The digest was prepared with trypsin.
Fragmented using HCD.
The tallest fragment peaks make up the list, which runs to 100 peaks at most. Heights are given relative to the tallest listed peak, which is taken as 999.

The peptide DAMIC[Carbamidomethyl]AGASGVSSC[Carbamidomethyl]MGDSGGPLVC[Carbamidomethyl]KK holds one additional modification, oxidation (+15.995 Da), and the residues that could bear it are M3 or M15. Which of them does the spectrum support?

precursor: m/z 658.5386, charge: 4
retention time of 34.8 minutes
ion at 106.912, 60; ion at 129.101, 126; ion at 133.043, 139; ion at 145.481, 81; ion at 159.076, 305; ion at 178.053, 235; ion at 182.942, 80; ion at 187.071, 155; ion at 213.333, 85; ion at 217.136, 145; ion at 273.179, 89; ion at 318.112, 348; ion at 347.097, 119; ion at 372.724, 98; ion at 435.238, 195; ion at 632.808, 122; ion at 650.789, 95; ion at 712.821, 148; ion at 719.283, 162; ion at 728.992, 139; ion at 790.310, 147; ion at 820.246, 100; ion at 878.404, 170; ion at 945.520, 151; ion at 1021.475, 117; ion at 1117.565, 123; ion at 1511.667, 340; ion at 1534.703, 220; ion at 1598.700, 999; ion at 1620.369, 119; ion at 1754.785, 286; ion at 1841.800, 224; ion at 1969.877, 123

Assigned site M15: DAMIC[Carbamidomethyl]AGASGVSSC[Carbamidomethyl]M[Oxidation]GDSGGPLVC[Carbamidomethyl]KK. b3 at 318.112, y14 at 1511.667 and y15 at 1598.700: consistent with M15, not with M3.

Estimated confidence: 0.99
Identified fragments:
1598.70  y15
318.11  b3
1511.67  y14
159.08  a2
1754.79  y17
1841.80  y18
1534.70  y15-CH4SO
435.24  y3
719.28  b7
187.07  b2
945.52  y9
712.82  y13++
133.04  immonium C(cam)
129.10  y1-H2O
1969.88  y20
1117.57  y11
632.81  y12++
372.72  y6++